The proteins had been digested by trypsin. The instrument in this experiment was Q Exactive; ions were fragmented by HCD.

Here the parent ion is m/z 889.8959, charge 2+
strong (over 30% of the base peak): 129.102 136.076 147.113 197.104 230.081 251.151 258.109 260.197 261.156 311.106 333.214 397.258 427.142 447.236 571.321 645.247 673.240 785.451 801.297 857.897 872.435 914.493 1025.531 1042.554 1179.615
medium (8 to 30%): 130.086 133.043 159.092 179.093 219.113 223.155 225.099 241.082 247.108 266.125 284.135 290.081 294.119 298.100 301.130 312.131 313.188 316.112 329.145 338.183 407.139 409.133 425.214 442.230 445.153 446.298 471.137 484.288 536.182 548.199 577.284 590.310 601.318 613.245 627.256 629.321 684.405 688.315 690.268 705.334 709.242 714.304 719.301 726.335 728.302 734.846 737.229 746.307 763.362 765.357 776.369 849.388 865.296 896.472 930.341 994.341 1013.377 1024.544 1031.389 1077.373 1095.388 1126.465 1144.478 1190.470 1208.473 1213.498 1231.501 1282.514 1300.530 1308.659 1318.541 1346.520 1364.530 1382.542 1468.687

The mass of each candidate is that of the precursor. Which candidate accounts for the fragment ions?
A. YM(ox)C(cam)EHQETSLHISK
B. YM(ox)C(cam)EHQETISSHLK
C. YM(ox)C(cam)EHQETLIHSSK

Choice B, YM(ox)C(cam)EHQETISSHLK.

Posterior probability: 0.99
Peak labels:
129.102  y1-H2O
130.086  y1-NH3
133.043  immonium C(cam)
136.076  immonium Y
147.113  y1
247.108  b2-CH4SO
260.197  y2
294.119  int(SSH-H2O)
311.106  b2
312.131  int(SSH)
338.183  int(SHL)
397.258  y3
407.139  b3-CH4SO
425.214  int(ISSH)
427.142  int(C(cam)EH)
471.137  b3
484.288  y4
536.182  b4-CH4SO
548.199  b8++
571.321  y5
590.310  y10++
673.240  b5-CH4SO
684.405  y6
726.335  y12-NH3++
734.846  y12++
785.451  y7
801.297  b6-CH4SO
857.897  precursor-CH4SO++
865.296  b6
914.493  y8
930.341  b7-CH4SO
994.341  b7
1024.544  y9-H2O
1025.531  y9-NH3
1031.389  b8-CH4SO
1042.554  y9
1077.373  b8-H2O
1095.388  b8
1144.478  b9-CH4SO
1179.615  y10
1190.470  b9-H2O
1208.473  b9
1231.501  b10-CH4SO
1308.659  y11
1318.541  b11-CH4SO
1364.530  b11-H2O
1382.542  b11
1468.687  y12